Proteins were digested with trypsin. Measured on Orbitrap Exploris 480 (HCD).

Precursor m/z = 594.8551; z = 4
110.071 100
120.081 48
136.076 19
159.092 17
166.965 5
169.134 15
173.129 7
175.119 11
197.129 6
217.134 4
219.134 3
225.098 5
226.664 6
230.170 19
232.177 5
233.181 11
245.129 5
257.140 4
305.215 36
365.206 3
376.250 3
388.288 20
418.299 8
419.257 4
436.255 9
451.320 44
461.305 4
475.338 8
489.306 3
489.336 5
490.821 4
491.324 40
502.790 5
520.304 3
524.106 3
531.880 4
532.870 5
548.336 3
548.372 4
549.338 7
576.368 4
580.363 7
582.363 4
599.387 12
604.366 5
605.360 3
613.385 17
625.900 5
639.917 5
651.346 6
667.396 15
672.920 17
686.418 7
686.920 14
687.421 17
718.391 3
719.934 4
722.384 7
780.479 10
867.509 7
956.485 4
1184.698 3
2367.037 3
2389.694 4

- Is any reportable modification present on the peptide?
  The answer is yes: a TMTpro tag on the N-terminus, a TMTpro tag on K3 and a TMTpro tag on K12.

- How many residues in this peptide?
  Length: 12 residues.

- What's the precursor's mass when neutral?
  Evaluating 4 × (m/z − 1.00728) gives 2375.391 Da.

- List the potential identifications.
  - [TMTpro]-MIK[TMTpro]PFFHSLSEK[TMTpro], very high, 99%

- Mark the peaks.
  451.320 y1 | 580.363 y2 | 667.396 y3 | 780.479 y4 | 867.509 y5 | 502.790 y6^2 | 436.255 b1 | 549.338 b2 | 491.324 b3^2 | 613.385 b5^2 | 686.920 b6^2 | 217.134 PF-CO internal | 225.098 HS internal | 245.129 PF internal | 110.071 imm H | 120.081 imm F | 305.215 intact tag | 687.421 b6^2 13C

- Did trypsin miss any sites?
  Count: 0.

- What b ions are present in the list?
  b1, b2, b3, b5 and b6.